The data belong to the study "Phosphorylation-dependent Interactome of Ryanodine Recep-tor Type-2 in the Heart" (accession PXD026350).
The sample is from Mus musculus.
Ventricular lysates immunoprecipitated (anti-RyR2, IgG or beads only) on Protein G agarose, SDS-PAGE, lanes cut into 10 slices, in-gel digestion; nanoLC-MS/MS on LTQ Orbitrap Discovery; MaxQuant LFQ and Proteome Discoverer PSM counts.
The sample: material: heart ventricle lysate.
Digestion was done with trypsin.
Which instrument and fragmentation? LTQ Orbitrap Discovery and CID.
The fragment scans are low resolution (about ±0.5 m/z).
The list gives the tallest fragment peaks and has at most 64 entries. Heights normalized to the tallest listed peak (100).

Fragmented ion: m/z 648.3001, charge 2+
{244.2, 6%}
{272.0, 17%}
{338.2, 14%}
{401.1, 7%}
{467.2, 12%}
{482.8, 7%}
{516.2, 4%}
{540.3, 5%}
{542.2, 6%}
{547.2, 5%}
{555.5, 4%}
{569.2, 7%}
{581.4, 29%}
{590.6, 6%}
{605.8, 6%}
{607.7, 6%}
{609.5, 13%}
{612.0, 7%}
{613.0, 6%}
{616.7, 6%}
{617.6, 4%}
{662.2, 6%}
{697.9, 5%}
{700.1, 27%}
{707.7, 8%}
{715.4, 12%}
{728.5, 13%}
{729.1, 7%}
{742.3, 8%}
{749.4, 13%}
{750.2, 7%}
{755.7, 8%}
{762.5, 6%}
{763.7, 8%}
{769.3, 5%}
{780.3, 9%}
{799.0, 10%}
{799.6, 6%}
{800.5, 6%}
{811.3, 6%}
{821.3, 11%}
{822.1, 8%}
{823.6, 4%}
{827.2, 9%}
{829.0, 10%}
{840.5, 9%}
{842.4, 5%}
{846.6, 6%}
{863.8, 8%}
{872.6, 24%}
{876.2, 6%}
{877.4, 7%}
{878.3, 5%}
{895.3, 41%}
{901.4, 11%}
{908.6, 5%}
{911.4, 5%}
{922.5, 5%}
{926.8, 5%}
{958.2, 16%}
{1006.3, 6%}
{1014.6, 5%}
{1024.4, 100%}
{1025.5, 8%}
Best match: [Carbamidomethyl]-TLEDQANEYR
Reliability: moderate, 80%
Precursor neutral mass: 1294.586 Da
Fragment annotation:
244.2  a2
272.0  b2
338.2  y2
401.1  b3
467.2  y3
516.2  b4
581.4  y4
715.4  b6
780.3  y6
811.3  b7-H2O
877.4  y7-H2O
895.3  y7
958.2  b8
1006.3  y8-H2O
1024.4  y8
1025.5  y8 13C